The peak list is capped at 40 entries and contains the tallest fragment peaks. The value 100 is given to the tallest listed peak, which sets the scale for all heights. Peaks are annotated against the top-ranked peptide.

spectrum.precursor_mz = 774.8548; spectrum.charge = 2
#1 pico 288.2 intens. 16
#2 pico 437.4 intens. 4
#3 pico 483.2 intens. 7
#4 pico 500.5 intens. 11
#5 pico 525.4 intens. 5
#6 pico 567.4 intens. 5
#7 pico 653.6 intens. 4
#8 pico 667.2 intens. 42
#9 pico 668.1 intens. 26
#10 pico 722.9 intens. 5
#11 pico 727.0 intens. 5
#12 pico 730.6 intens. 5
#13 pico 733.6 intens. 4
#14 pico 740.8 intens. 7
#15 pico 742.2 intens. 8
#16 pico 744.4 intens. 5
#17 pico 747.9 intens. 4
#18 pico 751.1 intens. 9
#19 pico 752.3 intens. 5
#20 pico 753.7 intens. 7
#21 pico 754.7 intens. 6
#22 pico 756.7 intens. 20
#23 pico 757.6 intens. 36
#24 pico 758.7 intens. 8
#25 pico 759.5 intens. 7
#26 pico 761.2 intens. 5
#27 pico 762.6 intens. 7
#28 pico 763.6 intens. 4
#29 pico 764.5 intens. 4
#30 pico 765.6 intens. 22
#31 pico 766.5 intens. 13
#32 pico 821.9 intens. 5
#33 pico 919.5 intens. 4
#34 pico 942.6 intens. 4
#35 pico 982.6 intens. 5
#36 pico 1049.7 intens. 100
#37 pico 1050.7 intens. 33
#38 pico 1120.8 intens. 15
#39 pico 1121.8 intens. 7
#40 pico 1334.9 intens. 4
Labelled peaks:
567.4 y5
1049.7 y11
525.4 y11^2+
1120.8 y12
653.6 y14^2+
500.5 b6
982.6 b12
483.2 b6-NH3
765.6 p-H2O^2+
1050.7 y11 iso1
1121.8 y12 iso1
Rank 1: AGDANAPGGGTIENAPH 0.20; or AGDANAPGGGTLENAPH 0.20; or other 0.60
Mass alone cannot separate the I and L versions.
Measured neutral mass: 1547.695 Da

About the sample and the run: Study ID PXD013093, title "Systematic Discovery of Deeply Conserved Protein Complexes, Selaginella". The sample was obtained from Selaginella moellendorffii. Sample details: run type: fraction series; material: green tissue; extract: native protein extract, size exclusion chromatography; fraction: SEC fraction 26. Cleaved with trypsin. Instrument for these spectra: Orbitrap Fusion Lumos. Fragment tolerance: 0.5 m/z.